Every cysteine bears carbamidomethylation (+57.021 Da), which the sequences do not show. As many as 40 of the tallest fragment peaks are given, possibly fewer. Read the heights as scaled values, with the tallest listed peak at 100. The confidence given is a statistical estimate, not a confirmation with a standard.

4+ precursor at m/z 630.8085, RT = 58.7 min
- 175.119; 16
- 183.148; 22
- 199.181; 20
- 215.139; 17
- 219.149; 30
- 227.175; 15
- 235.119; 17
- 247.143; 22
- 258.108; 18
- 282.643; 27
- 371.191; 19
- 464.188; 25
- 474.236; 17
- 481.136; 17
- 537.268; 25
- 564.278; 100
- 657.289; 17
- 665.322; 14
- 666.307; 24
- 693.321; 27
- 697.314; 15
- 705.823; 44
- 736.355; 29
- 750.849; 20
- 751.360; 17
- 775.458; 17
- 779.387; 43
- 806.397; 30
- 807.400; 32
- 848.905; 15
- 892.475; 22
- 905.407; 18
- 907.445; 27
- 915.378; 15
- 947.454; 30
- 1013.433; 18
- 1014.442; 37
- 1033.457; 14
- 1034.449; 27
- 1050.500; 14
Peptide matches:
1) KMQQENMKPQEQLTLEPYER (90%)
Theoretical neutral mass: 2519.2148 Da
Share of listed intensity explained: 32%
Cleavages seen: 6 of 19
Neutral mass: 2519.205 Da
Stretches of unproven order: K1-Q12, P17-E19
Peak identities: y1 175.12; y4 564.28; y4^2+ 282.64; y5 693.32; y6 806.40; y7 907.45; b12^2+ 750.85; b13^2+ 807.40; b14-H2O^2+ 848.91; internal-EQL 371.19

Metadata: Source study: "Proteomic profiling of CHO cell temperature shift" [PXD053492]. The biological material was derived from Cricetulus griseus. Experimental condition: strain: CHO-K1 (monoclonal antibody producing); material: cells; medium: SFM-II; treatment: 37 °C (no shift). Proteolytic enzyme: trypsin. Mass spectrometer: Orbitrap Eclipse. Fragmentation method: HCD.